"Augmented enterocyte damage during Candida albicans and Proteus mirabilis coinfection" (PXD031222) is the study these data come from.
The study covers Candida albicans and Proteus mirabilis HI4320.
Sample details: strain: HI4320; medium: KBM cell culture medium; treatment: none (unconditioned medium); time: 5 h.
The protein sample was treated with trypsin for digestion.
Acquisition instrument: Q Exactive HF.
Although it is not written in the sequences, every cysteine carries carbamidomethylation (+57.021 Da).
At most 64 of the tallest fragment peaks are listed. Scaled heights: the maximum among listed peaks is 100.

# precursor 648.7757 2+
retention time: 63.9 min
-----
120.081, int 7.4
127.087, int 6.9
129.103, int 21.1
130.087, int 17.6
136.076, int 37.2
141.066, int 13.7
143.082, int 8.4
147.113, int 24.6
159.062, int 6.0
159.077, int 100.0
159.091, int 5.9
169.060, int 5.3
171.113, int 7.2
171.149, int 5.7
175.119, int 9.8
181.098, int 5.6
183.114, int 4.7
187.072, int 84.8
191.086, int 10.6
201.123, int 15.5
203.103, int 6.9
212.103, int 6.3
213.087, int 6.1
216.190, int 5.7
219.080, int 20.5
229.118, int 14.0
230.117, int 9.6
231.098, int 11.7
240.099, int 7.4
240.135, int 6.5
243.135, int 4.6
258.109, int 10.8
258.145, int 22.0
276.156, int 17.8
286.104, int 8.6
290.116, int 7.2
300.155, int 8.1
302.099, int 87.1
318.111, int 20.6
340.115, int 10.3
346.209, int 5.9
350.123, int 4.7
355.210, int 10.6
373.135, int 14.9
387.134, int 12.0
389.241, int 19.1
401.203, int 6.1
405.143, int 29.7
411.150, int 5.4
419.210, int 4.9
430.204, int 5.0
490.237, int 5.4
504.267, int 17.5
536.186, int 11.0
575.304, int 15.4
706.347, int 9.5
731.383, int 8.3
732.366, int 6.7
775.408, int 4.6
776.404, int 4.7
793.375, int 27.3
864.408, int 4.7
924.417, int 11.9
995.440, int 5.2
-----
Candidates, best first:
1. DADAMSMADIEK, 99%
Modifications: none
Error: -0.4 ppm
Backbone bonds with an ion: 10 of 11
Protein: Dihydrolipoyllysine-residue succinyltransferase component of 2-oxoglutarate dehydrogenase complex (sucB, B4ESR0)
Location: 283-294
Order not shown by the fragments: D1-A2
Peaks accounted for:
* 129.103 = y1-H2O
* 130.087 = y1-NH3
* 147.113 = y1
* 159.077 = a2
* 169.060 = b2-H2O
* 187.072 = b2
* 191.086 = int(MS-CO)
* 201.123 = int(DI-CO)
* 219.080 = int(MS)
* 229.118 = int(DI)
* 243.135 = int(IE)
* 258.109 = int(ADA)
* 258.145 = y2-H2O
* 276.156 = y2
* 290.116 = int(AMS)
* 300.155 = int(ADI)
* 302.099 = b3
* 318.111 = int(DAM)
* 350.123 = int(MSM)
* 373.135 = b4
* 389.241 = y3
* 405.143 = int(DAMS)
* 504.267 = y4
* 575.304 = y5
* 706.347 = y6
* 793.375 = y7
* 924.417 = y8